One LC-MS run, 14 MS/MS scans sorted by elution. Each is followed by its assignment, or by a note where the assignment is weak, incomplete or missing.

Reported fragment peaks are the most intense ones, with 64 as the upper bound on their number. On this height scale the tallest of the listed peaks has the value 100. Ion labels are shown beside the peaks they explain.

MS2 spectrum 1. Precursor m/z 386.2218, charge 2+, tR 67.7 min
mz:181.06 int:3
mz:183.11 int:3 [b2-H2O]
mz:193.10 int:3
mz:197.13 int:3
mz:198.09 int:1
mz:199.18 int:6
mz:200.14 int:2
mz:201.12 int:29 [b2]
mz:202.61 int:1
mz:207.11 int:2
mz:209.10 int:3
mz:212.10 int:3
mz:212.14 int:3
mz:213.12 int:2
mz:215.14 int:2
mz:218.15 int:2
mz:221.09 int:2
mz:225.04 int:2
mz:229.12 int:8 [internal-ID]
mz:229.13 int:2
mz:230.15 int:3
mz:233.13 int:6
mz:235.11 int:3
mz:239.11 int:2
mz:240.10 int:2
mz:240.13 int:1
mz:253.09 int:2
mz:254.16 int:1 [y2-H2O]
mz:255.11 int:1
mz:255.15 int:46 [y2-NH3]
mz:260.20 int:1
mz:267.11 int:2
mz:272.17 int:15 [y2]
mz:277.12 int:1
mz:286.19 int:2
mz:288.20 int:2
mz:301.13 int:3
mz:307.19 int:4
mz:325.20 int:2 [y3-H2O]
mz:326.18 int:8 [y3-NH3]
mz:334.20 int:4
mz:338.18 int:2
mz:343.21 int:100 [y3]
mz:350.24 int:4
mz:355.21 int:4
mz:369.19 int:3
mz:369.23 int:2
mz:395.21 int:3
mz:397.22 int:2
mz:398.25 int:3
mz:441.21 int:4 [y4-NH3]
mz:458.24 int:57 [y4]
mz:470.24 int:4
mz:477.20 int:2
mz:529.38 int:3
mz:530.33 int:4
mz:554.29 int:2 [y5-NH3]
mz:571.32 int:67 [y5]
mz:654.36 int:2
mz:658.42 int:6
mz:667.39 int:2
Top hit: SLIDAPR (99%)
Share of listed intensity explained: 73%
Measured neutral mass: 770.429 Da

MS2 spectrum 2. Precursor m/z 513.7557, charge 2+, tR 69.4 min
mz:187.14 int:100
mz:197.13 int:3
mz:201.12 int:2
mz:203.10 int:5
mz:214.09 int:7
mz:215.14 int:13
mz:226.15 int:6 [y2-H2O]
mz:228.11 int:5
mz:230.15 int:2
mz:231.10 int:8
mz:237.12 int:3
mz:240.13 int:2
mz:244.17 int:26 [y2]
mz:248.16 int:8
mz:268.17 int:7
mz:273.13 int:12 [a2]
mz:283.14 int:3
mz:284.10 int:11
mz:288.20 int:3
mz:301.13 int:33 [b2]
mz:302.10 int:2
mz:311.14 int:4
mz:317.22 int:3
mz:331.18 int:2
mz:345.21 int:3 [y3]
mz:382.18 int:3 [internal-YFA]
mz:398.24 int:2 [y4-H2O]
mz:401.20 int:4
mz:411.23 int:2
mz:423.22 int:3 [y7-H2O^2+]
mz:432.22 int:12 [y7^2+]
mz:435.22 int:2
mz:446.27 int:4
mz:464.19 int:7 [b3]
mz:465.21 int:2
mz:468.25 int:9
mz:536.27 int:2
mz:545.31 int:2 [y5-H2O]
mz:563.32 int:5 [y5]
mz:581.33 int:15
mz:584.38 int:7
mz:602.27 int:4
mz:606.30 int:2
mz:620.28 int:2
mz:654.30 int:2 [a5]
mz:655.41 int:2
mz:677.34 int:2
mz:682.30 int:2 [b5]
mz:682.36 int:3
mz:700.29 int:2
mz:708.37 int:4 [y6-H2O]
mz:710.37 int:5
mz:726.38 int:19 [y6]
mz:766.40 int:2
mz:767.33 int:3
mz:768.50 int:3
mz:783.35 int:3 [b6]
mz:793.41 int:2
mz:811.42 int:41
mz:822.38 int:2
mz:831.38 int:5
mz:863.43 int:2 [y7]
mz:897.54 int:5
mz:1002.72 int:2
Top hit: YHYFATPK (99%)
Share of listed intensity explained: 31%
Measured neutral mass: 1025.497 Da
Probable second peptide in the scan: TITEIGYTK, charge 2, m/z 513.28; its peaks: 215.14 b2 | 248.16 y2 | 411.23 y3 | 468.25 y4 | 581.33 y5 | 710.37 y6 | 811.42 y7

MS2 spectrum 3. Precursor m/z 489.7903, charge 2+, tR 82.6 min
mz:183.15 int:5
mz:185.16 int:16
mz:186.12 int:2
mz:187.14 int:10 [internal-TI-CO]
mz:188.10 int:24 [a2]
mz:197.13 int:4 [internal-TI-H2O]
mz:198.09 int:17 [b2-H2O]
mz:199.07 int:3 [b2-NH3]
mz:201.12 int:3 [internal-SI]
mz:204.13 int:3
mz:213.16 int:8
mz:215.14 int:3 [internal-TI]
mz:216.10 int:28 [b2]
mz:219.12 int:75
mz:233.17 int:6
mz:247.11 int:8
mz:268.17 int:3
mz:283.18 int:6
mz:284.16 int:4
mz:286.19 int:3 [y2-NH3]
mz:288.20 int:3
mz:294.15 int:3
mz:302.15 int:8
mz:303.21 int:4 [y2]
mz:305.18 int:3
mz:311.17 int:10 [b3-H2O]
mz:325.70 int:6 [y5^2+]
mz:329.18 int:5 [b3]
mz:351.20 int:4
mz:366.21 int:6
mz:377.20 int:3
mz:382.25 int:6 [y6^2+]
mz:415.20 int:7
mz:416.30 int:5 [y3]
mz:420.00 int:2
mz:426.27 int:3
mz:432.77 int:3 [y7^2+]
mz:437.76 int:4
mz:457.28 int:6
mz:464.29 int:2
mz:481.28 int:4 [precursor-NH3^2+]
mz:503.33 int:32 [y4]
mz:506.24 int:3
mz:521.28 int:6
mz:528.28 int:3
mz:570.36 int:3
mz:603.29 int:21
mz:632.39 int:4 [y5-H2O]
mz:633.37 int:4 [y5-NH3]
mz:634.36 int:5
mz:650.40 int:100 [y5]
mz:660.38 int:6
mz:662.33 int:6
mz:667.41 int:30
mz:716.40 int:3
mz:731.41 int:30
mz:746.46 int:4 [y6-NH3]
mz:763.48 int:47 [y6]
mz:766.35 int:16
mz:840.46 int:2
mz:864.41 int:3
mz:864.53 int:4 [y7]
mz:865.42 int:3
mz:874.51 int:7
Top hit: NTIFSIKR (99%)
Share of listed intensity explained: 49%
Measured neutral mass: 977.566 Da

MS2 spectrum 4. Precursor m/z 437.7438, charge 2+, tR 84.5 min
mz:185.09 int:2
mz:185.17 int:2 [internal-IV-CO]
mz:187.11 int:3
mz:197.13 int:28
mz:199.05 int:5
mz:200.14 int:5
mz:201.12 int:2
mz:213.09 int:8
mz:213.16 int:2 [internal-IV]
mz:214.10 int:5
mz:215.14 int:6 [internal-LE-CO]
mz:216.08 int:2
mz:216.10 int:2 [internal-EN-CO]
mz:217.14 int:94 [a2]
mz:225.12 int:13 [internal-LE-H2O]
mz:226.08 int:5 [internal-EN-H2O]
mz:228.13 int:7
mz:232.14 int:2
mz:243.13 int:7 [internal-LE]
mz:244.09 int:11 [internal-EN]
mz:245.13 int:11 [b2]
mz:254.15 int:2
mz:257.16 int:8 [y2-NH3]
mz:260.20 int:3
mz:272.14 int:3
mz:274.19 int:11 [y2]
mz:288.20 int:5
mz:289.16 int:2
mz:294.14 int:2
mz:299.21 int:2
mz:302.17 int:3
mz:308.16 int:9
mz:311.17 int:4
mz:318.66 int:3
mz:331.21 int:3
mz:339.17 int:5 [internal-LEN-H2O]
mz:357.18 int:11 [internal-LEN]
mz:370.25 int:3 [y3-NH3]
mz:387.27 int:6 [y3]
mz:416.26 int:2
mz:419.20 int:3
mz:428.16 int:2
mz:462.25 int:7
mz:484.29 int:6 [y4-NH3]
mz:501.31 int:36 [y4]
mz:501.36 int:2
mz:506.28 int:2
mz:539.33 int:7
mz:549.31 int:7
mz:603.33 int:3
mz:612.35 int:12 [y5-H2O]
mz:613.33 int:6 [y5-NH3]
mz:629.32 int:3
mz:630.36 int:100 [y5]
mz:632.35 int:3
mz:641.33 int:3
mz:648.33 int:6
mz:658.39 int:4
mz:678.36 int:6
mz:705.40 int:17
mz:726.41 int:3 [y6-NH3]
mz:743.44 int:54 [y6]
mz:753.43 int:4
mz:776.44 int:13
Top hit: MLENIVR (99%)
Share of listed intensity explained: 67%
Measured neutral mass: 873.473 Da
Probable second peptide in the scan: VAGVIFNR, charge 2, m/z 438.26; its peaks: 228.13 b3 | 289.16 y2 | 549.31 y4 | 705.40 y6 | 776.44 y7

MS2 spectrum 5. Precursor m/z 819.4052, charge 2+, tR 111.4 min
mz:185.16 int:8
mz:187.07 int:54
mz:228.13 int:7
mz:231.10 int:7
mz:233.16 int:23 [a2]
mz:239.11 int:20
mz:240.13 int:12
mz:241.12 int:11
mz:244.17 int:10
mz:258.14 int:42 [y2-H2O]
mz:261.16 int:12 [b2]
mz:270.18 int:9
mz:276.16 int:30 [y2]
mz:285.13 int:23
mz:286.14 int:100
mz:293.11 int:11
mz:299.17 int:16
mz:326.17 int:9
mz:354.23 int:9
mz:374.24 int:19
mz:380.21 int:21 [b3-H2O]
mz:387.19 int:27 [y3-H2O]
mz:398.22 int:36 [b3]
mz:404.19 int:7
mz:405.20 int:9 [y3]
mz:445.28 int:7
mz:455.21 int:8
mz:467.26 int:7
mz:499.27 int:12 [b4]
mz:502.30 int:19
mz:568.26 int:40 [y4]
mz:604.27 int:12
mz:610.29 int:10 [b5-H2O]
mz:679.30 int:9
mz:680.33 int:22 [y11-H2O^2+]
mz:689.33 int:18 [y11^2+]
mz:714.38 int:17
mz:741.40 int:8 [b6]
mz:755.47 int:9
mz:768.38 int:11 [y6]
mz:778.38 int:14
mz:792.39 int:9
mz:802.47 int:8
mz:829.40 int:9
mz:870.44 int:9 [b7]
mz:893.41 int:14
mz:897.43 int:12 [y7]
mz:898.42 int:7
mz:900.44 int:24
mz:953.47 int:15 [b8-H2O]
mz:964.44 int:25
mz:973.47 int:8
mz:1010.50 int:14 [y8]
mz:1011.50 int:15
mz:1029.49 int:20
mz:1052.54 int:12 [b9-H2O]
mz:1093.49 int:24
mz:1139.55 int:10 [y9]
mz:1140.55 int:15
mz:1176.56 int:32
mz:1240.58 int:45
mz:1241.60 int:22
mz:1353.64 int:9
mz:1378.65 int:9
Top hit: LFHTELETVYEEK (99%)
Share of listed intensity explained: 35%
Measured neutral mass: 1636.796 Da
Probable second peptide in the scan: DAVLFEADM[+15.9949]EGANLK, charge 2, m/z 819.89; its peaks: 187.07 b2 | 286.14 b3 | 374.24 y3 | 445.28 y4 | 502.30 y5 | 778.38 y7 | 893.41 y8 | 964.44 y9 | 1093.49 y10 | 1353.64 y12

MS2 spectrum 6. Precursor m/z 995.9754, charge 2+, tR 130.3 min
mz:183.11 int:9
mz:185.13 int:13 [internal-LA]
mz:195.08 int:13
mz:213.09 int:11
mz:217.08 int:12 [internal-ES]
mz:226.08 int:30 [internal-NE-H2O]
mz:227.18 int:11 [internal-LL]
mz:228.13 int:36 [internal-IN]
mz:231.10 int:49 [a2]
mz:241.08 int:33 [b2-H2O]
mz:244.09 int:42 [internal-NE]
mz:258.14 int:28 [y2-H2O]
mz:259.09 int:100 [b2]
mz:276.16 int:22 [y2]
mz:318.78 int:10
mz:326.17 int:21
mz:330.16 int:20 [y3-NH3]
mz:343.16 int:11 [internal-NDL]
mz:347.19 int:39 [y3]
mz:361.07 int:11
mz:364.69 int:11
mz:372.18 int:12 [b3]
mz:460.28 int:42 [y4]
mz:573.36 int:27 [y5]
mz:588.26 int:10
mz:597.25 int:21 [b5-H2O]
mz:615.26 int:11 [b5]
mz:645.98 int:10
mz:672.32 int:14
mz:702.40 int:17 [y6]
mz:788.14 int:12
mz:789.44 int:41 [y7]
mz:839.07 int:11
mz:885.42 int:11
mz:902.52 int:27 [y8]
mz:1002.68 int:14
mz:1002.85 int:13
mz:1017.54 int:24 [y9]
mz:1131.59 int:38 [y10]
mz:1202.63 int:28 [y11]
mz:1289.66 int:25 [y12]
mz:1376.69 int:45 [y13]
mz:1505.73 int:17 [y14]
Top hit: EEINESSANDLSELLAEK (99%)
Share of listed intensity explained: 82%
Measured neutral mass: 1989.936 Da

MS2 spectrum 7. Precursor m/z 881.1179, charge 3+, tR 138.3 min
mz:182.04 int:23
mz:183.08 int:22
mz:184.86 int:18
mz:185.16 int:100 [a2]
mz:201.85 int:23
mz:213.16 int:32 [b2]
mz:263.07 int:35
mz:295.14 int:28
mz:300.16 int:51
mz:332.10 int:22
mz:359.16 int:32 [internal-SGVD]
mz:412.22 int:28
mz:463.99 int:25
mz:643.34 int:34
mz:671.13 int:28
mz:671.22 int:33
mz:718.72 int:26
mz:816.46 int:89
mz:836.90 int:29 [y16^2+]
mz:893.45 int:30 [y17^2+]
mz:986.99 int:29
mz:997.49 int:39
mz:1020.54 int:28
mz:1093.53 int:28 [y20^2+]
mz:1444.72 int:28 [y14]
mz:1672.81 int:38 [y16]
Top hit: LVSGVDVWLNNPVRPMEASGTSGQK (60%)
Measured neutral mass: 2640.332 Da

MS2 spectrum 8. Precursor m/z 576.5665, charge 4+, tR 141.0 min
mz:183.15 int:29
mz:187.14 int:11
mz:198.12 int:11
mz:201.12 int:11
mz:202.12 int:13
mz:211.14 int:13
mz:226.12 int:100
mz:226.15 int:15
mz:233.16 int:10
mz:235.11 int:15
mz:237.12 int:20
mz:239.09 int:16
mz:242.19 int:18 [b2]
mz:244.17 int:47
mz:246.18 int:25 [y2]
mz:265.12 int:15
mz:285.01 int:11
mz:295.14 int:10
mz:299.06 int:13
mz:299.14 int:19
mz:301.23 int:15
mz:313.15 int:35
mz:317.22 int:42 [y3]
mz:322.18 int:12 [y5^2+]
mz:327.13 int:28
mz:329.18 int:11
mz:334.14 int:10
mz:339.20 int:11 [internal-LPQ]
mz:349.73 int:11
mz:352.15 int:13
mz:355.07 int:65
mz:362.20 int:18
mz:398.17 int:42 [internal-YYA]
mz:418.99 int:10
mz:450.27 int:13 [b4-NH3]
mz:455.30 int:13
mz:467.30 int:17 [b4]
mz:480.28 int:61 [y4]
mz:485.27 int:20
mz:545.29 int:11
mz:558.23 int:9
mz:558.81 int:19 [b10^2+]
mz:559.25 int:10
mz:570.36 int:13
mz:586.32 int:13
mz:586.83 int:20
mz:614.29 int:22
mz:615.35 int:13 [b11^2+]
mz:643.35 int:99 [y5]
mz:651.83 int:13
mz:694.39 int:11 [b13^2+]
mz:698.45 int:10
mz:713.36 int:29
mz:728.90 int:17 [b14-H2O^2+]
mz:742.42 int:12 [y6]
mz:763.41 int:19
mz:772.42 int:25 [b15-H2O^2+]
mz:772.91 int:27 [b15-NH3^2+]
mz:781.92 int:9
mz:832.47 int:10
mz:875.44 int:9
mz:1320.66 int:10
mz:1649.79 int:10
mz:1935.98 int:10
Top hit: KLPQLGNIDHLTGSSVYYAVK (99%)
Share of listed intensity explained: 35%
Measured neutral mass: 2302.237 Da

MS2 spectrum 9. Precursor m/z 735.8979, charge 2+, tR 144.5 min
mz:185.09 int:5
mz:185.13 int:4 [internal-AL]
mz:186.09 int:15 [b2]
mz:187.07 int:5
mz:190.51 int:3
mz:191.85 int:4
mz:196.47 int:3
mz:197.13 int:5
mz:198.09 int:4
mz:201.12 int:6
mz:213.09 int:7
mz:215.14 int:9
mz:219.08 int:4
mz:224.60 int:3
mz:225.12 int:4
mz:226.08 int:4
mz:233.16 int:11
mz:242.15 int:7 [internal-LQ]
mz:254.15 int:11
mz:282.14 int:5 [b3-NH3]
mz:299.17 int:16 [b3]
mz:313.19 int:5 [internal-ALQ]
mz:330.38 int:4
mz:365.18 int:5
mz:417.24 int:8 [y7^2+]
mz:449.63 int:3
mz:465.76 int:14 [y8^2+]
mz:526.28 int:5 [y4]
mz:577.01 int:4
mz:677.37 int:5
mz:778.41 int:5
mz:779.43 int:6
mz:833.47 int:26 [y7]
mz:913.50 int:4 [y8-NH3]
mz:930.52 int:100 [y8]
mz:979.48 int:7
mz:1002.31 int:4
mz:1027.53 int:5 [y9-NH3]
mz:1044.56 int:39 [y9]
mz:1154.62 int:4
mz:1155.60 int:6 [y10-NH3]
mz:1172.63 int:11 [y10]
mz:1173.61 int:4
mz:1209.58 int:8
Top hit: NALQNPPPLGFFR (99%)
Share of listed intensity explained: 64%
Measured neutral mass: 1469.781 Da

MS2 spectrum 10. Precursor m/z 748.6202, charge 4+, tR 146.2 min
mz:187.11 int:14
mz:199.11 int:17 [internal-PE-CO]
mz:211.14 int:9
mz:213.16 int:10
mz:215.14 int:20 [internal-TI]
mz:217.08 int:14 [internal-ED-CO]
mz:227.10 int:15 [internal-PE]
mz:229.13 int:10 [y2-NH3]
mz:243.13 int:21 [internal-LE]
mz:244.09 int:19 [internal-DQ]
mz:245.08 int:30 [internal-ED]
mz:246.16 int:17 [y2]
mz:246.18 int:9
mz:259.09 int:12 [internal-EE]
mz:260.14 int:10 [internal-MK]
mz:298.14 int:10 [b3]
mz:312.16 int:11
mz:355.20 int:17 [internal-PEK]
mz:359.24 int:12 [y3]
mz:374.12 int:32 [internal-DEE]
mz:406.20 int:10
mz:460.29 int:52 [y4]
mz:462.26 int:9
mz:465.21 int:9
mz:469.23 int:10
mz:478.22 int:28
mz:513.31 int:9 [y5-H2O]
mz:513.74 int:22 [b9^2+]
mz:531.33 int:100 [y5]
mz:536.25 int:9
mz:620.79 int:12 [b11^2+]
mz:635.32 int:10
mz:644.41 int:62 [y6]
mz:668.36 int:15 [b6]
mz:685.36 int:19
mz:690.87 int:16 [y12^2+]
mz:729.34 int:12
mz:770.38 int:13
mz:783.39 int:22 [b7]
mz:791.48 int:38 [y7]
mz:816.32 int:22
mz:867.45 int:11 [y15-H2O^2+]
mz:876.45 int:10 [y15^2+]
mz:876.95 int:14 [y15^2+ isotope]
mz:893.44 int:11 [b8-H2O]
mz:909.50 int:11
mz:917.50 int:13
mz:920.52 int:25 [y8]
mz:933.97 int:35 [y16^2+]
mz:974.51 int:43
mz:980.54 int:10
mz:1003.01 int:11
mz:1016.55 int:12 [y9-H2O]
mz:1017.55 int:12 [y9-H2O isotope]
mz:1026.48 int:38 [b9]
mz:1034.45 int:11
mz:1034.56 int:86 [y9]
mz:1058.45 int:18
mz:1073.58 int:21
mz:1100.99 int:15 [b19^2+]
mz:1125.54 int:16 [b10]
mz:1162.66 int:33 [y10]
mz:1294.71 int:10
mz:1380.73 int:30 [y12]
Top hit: APEKLEDQDVDEEISMKNEFLATIAR (99%)
Share of listed intensity explained: 73%
Measured neutral mass: 2990.452 Da

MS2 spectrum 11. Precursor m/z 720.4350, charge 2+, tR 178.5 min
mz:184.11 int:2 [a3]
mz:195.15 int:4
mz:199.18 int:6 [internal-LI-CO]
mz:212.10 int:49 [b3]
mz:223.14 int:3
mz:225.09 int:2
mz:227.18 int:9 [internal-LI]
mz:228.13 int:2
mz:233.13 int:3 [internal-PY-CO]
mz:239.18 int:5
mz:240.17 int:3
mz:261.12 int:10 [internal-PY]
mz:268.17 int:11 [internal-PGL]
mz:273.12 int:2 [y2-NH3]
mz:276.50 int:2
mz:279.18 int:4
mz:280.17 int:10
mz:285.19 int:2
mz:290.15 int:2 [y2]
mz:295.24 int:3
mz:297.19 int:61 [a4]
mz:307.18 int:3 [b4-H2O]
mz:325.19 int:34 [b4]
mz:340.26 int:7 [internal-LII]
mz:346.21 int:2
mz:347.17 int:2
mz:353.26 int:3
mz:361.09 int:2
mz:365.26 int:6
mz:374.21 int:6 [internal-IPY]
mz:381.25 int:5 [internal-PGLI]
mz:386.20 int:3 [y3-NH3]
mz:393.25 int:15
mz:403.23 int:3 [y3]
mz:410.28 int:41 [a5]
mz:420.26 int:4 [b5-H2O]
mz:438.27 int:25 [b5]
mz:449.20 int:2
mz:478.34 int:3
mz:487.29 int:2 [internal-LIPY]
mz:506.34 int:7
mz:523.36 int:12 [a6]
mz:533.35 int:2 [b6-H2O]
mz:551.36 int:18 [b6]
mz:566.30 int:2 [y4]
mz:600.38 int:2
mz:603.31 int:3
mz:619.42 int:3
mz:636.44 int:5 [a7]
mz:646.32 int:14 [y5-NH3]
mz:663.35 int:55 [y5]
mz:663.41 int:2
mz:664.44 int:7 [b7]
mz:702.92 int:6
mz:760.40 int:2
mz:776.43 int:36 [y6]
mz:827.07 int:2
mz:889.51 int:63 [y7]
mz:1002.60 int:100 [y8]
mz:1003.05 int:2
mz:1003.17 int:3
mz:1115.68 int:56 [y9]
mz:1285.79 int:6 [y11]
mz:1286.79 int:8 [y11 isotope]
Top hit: GPGLIILIPYIDR (99%)
Share of listed intensity explained: 86%
Measured neutral mass: 1438.855 Da

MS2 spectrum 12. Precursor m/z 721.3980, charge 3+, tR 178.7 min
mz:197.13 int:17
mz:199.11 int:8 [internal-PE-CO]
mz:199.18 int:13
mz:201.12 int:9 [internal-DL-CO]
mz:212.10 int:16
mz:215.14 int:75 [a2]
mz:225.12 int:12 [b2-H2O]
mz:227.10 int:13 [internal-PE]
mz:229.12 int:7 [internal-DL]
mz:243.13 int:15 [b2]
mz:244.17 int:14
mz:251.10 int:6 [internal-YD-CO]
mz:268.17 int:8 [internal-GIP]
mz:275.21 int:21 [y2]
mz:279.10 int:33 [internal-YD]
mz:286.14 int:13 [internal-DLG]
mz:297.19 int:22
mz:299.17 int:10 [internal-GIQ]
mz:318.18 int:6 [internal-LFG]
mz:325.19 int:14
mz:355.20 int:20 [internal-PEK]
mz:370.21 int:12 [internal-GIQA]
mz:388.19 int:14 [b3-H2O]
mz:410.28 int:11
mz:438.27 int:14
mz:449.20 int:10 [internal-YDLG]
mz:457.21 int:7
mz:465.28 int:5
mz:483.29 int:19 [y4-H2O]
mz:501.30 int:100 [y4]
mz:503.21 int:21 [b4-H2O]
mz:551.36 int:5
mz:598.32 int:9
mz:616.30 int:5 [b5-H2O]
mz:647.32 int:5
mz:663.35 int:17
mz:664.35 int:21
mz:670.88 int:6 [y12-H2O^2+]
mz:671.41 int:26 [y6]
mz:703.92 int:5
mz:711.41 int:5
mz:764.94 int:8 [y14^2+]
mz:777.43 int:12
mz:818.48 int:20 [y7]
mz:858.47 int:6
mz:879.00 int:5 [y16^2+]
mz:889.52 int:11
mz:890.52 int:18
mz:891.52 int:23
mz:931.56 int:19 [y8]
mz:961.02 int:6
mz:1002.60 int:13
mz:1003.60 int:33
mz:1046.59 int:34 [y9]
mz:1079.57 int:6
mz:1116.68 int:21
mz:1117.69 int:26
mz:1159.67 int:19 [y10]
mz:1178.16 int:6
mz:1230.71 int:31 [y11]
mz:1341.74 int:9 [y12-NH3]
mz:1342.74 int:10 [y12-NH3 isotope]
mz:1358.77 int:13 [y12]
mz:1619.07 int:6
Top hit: ELYDLGIQAIDLFGIPEKK (99%)
Share of listed intensity explained: 62%
Measured neutral mass: 2161.172 Da
Probable second peptide in the scan: GPGLIILIPYIDR, charge 2, m/z 720.43; its peaks: 212.10 b3 | 325.19 b4 | 438.27 b5 | 551.36 b6 | 663.35 y5 | 889.52 y7 | 1002.60 y8

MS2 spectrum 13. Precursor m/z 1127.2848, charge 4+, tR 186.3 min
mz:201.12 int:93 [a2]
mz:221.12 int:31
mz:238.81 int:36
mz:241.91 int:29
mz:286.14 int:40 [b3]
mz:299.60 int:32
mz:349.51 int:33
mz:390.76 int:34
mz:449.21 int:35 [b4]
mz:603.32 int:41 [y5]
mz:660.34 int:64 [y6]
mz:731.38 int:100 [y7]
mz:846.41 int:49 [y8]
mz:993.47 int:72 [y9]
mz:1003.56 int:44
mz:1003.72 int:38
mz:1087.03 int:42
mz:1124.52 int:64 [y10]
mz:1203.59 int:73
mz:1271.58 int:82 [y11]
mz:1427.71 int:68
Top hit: DIGYYDITPEISLNYVPNRENELYSLYFMFDAGSNLNR (60%)
Measured neutral mass: 4505.110 Da

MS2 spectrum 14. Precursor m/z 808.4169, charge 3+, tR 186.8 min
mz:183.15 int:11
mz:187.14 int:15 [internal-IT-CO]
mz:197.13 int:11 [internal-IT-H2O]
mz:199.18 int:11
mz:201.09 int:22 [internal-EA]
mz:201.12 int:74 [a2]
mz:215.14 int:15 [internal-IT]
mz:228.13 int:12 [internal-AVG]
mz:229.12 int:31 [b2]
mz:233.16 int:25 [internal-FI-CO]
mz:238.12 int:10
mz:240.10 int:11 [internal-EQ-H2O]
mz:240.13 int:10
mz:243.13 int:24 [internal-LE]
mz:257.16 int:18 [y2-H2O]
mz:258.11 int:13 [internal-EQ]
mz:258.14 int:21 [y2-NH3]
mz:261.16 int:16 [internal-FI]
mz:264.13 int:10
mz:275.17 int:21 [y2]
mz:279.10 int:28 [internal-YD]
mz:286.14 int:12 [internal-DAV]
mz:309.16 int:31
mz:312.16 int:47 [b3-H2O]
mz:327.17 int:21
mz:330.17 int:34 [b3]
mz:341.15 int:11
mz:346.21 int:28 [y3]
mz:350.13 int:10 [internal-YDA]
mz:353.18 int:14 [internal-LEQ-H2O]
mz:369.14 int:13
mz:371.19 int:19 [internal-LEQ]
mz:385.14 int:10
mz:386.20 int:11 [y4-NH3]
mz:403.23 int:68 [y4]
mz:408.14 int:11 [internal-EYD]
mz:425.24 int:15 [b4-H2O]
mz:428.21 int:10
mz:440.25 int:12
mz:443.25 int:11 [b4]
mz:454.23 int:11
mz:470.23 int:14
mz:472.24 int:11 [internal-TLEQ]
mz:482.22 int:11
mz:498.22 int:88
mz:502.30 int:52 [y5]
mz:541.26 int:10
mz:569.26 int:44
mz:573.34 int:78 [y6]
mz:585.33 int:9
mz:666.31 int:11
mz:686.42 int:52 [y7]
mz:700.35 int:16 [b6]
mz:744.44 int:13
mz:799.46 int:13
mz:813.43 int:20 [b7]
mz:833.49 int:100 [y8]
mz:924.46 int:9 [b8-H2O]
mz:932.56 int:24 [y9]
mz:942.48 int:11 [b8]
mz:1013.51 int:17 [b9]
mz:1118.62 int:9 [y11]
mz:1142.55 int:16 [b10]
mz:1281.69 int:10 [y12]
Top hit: DITLEQLEAEYDAVFIAVGAQK (99%)
Share of listed intensity explained: 74%
Measured neutral mass: 2422.229 Da

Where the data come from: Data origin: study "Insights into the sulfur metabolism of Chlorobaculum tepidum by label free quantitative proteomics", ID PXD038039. Organism: Chlorobaculum tepidum TLS. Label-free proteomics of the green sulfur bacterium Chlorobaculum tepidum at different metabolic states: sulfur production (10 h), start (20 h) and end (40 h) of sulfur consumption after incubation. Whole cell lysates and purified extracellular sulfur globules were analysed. Conditions of this sample: material: whole cell lysate; time: 40 hours post incubation. For digestion, trypsin was used. Ions fragmented via HCD.